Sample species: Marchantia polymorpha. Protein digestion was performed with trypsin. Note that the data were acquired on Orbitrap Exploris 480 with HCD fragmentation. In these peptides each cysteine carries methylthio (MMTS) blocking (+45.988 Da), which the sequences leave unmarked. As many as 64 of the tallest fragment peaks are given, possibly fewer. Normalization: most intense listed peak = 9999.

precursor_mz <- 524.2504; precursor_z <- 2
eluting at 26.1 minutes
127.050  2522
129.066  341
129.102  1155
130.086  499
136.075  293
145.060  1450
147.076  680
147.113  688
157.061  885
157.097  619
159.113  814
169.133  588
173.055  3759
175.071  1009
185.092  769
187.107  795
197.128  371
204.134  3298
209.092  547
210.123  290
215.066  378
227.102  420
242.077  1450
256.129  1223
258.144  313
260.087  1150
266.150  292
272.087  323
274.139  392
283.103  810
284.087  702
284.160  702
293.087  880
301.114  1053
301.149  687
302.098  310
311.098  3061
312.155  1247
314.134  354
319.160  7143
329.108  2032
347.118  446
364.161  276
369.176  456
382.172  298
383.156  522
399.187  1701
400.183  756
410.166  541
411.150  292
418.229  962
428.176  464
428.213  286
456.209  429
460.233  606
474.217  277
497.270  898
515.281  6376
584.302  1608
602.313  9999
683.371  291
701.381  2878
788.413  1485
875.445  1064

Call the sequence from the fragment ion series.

A precursor at m/z 524.2504 with charge 2+ means a neutral mass of 1046.486 Da.

From the C-terminus, the y series, with water plus one proton (19.018) as its origin:
y1 147.113: +128.095 = K
y2 204.134: +57.021 = G
y3 319.160: +115.026 = perhaps D
y4 418.229: +99.069 = V
y5 515.281: +97.052 = P
y6 602.313: +87.032 = S
y7 701.381: +99.068 = V
y8 788.413: +87.032 = S
y9 875.445: +87.032 = S
Step from the last y ion to MH+: 172.05 = a gap that may be D + G (this step gives no order)

b series read N-terminus first; origin at a proton (1.007):
b2 173.055: +172.048 = a gap that may be D + G (this step gives no order)
b3 260.087: +87.032 = S
b4 347.118: +87.031 = S

So far the sequence reads <gap 172.048>SSVSPV<gap 115.026>GK, with masses in place of the unread parts.

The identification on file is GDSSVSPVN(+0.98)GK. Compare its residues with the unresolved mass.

The gap of 172.048 is GD, calculated 172.048.
The gap of 115.026 is N(+0.98), calculated 115.027.
The whole peptide comes to 1046.488 Da, against 1046.486 measured.

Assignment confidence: 0.99
Peak labels:
147.113: y1
204.134: y2
319.160: y3
418.229: y4
515.281: y5
258.144: y5++
602.313: y6
701.381: y7
788.413: y8
875.445: y9
173.055: b2
260.087: b3
347.118: b4
129.102: y1-H2O
130.086: y1-NH3
187.107: y2-NH3
301.149: y3-H2O
584.302: y6-H2O
683.371: y7-H2O
242.077: b3-H2O
329.108: b4-H2O
428.176: b5-H2O
145.060: a2
147.076: internal-SS-CO
157.061: internal-SS-H2O
157.097: internal-SP-CO
169.133: internal-PV-CO
175.071: internal-SS
185.092: internal-SP
197.128: internal-PV
256.129: internal-SSV-H2O
266.150: internal-VSP-H2O
274.139: internal-SSV
284.160: internal-VSP
312.155: internal-PVN(+0.98)
369.176: internal-PVN(+0.98)G
399.187: internal-SPVN(+0.98)